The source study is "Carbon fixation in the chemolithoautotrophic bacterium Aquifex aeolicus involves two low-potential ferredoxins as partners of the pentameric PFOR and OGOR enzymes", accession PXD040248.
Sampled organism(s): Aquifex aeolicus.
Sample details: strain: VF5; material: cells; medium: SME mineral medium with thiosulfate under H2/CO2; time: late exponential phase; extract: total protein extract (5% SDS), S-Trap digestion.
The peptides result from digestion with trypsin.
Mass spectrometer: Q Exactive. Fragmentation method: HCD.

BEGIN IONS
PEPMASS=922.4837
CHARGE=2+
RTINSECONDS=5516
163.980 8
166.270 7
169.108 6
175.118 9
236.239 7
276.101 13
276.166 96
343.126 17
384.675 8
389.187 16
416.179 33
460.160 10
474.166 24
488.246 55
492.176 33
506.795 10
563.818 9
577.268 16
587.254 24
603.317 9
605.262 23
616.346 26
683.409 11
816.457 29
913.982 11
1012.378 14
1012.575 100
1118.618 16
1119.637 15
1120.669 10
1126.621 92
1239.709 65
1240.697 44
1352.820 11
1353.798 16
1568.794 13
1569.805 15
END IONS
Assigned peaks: 175.118 (y1 +R), 276.166 (y2 +T), 488.246 (y4 +PD), 616.346 (y5 +K), 816.457 (y7 +TV), 1012.575 (y9 +PV), 506.795 (y9++), 1126.621 (y10 +N), 563.818 (y10++), 1239.709 (y11 +I), 492.176 (b5), 605.262 (b6 +I), 1568.794 (b15), 343.126 (b4-H2O), 474.166 (b5-H2O), 587.254 (b6-H2O), 577.268 (a6), 913.982 (precursor-NH3++), 276.101 (int. SGM), 389.187 (int. SGMI), 1569.805 (b15 isotope)
Interpretation: SESGMIINPVTVKPDTR (very strong, 99%)
Modified residues: none; Calculated mass: 1842.9509 Da; Matched intensity: 76%; Backbone bonds with an ion: 9 of 16; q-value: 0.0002; Protein: Inosine-5'-monophosphate dehydrogenase (guaB, O67820); Species: Aquifex aeolicus; Stretches of unproven order: S1-M5, P9-V10, T11-V12, P14-D15